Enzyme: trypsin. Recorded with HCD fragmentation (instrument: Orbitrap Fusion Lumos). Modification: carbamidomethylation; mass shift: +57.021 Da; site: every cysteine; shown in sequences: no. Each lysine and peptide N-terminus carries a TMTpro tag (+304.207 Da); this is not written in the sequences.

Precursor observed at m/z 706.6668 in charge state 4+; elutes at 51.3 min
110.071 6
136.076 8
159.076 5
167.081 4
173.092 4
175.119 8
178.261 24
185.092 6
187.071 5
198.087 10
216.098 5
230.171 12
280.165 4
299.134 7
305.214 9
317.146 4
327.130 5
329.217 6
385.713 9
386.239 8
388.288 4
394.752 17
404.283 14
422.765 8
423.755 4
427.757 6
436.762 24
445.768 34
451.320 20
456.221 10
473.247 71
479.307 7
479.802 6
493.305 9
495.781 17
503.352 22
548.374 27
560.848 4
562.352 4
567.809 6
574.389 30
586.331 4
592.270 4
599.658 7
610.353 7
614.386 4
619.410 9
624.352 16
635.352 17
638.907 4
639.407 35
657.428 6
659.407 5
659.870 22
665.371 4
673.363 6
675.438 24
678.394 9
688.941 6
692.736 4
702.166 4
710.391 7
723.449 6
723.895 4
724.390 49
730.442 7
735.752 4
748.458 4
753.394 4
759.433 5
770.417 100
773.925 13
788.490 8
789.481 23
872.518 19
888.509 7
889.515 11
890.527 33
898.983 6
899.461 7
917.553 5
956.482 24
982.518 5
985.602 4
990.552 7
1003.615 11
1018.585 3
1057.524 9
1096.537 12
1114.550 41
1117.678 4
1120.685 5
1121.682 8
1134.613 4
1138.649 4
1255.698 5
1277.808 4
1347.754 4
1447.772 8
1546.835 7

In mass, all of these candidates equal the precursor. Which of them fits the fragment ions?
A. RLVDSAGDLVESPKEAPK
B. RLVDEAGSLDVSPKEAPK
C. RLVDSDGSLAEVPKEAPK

The peptide is RLVDSDGSLAEVPKEAPK (C). The counts of b and y ions that match are 16 for A, 17 for B and 25 for C.

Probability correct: 0.99
Peaks accounted for:
m/z 451.32: y1
m/z 548.37: y2
m/z 619.41: y3
m/z 748.46: y4
m/z 1277.81: y6
m/z 639.41: y6²⁺
m/z 688.94: y7²⁺
m/z 917.55: y12²⁺
m/z 1018.59: y14²⁺
m/z 788.49: b4
m/z 394.75: b4²⁺
m/z 990.55: b6
m/z 495.78: b6²⁺
m/z 1134.61: b8
m/z 567.81: b8²⁺
m/z 624.35: b9²⁺
m/z 659.87: b10²⁺
m/z 1447.77: b11
m/z 724.39: b11²⁺
m/z 1546.84: b12
m/z 773.93: b12²⁺
m/z 692.74: b14³⁺
m/z 735.75: b15³⁺
m/z 1138.65: b16²⁺
m/z 759.43: b16³⁺
m/z 730.44: y4-H2O
m/z 386.24: b4-NH3²⁺
m/z 702.17: p-H2O⁴⁺
m/z 659.41: int(PKE)
m/z 305.21: cleaved tag